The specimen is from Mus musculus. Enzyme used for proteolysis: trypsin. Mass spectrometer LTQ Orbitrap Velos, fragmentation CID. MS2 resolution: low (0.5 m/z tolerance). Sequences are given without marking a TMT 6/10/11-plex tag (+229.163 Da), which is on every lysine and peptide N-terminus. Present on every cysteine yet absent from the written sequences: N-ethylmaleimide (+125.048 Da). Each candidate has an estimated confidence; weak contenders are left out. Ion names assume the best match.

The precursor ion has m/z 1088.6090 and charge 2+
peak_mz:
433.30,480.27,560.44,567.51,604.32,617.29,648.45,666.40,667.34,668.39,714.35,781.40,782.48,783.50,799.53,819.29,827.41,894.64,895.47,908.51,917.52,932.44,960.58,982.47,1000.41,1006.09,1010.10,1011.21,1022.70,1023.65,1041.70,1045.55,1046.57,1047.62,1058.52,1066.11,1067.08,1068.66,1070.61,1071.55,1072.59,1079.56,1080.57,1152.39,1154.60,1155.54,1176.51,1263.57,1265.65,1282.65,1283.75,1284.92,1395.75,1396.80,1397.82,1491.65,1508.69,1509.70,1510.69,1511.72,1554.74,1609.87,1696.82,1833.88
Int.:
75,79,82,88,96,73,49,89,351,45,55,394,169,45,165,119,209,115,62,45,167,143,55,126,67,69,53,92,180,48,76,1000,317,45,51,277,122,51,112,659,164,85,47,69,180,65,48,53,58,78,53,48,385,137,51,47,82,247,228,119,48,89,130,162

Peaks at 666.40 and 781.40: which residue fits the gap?
The residue mass of aspartate (D) is 115.03, which matches the gap of 115.00.

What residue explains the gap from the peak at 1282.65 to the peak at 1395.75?
The residue mass of leucine or isoleucine (L/I) is 113.08, which matches the gap of 113.10.

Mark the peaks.
- y2 +GK, 433.30
- y4 +SF, 667.34
- y6 +LD, 895.47
- y7 +S, 982.47
- y9 +AT, 1154.60
- y10 +Q, 1282.65
- y11 +L, 1395.75
- y13 +VD, 1609.87
- y14 +S, 1696.82
- y15 +H, 1833.88
- y15++, 917.52
- b2 +IH, 480.27
- b4 +SV, 666.40
- b5 +D, 781.40
- b6 +L, 894.64
- b7 +Q, 1022.70
- b12, 1509.70
- y10-NH3, 1265.65
- y15-H2O++, 908.51
- b4-H2O, 648.45
- b9-H2O, 1176.51
- b10-H2O, 1263.57
- b12-H2O, 1491.65
- precursor-H2O++, 1079.56
- y4 isotope, 668.39
- b7 isotope, 1023.65
- y9 isotope, 1155.54
- y10 isotope, 1283.75
- y11 isotope, 1396.80

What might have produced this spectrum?
IHSVDLQATSLDSFGK 0.99